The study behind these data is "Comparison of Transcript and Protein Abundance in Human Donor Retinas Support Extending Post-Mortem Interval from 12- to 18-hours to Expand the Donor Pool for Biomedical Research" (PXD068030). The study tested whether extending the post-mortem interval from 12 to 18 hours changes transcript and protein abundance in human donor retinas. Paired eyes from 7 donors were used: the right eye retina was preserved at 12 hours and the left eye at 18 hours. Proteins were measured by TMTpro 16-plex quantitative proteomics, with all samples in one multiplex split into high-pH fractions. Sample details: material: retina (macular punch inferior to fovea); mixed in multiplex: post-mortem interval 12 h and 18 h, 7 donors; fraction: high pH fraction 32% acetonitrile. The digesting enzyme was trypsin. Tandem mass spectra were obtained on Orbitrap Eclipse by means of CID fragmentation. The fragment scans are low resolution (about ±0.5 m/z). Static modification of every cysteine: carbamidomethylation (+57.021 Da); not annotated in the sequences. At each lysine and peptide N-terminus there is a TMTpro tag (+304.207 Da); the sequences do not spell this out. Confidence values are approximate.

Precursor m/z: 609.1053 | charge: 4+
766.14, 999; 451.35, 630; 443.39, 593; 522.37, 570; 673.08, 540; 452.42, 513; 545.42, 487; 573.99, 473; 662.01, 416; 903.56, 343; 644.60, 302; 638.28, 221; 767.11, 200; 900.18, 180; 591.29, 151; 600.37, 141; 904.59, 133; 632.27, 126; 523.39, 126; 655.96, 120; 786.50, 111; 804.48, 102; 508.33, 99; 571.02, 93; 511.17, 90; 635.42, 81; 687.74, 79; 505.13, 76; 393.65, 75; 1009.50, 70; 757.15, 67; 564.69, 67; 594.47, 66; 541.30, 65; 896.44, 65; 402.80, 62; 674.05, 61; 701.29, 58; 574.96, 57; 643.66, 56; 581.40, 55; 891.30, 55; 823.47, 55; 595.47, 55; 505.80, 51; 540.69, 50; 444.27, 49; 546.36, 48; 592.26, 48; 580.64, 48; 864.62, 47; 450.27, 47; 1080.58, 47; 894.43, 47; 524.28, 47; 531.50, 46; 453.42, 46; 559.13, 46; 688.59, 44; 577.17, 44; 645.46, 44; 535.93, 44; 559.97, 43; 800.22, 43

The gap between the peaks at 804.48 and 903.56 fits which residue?
The residue mass of valine (V) is 99.07, which matches the gap of 99.08.

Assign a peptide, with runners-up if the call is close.
DLLGTVWGGPANLEAIAK
Reliability: 0.99
Runners-up: none found

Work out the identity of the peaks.
| m/z | ion |
|---|---|
| 451.35 | y1 |
| 522.37 | y2 |
| 635.42 | y3 |
| 644.60 | y10(2+) |
| 673.08 | y11(2+) |
| 766.14 | y12(2+) |
| 804.48 | b5 |
| 903.56 | b6 |
| 573.99 | b8(2+) |
| 900.18 | b15(2+) |
| 786.50 | b5-H2O |
| 523.39 | y2 isotope |
| 904.59 | b6 isotope |

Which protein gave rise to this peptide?
Ethylmalonyl-CoA decarboxylase (ECHDC1, Q9NTX5), residues 284 to 301.